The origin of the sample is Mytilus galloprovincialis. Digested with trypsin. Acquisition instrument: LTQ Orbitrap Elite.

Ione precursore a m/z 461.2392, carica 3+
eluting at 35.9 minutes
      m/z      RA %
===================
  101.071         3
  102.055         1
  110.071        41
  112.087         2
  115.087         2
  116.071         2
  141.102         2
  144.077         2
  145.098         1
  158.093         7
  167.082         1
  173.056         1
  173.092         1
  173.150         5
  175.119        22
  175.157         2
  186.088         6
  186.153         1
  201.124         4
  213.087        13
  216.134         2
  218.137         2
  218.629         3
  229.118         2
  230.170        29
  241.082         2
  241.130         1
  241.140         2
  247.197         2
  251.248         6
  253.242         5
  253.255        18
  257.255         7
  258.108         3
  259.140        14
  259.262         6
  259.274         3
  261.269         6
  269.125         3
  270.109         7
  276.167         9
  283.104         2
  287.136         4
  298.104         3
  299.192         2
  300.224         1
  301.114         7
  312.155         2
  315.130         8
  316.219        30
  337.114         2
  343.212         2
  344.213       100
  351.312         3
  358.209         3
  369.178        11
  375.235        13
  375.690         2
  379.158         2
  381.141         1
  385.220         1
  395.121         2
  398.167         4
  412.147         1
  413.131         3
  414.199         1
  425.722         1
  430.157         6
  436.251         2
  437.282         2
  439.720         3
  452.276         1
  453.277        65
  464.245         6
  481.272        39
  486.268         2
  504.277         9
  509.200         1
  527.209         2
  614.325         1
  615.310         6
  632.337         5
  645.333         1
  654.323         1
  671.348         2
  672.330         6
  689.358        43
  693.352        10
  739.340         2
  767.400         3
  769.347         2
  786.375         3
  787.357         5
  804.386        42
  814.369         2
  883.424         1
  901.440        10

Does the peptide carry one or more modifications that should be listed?
Yes, report a TMT 6/10/11-plex tag on the N-terminus.

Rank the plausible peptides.
(+229.16)-NHPDGQEVTR (confidence 0.99)

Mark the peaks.
b1: 344.213
a2: 453.277
y6: 689.358
y7: 804.386
immonium H: 110.071
b2: 481.272
a1: 316.219
whole tag: 230.170
y1: 175.119
y2-NH3: 259.140
internal PD: 213.087
y3: 375.235
y8: 901.440
b4: 693.352
y4: 504.277
y2: 276.167
internal GQE: 315.130
internal PDG: 270.109
y1-NH3: 158.093
internal DGQ: 301.114
y5-NH3: 615.310
internal DGQE: 430.157
internal GQ: 186.088
y6-NH3: 672.330
b2-NH3: 464.245
y5: 632.337
y7-NH3: 787.357
internal VT: 201.124
internal PDGQ: 398.167
y3-NH3: 358.209
b6 2+: 439.720
immonium Q: 101.071
y7-H2O: 786.375
internal QE: 258.108
b2 2+: 241.140
y4-H2O: 486.268
y6-H2O: 671.348
b5 2+: 375.690
internal PDGQE: 527.209
immonium R-NH3: 112.087
internal EV: 229.118
y8-H2O: 883.424
immonium E: 102.055
internal DG: 173.056
internal GQEV: 414.199
y5-H2O: 614.325

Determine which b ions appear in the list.
b1, b2, b4, b5 and b6.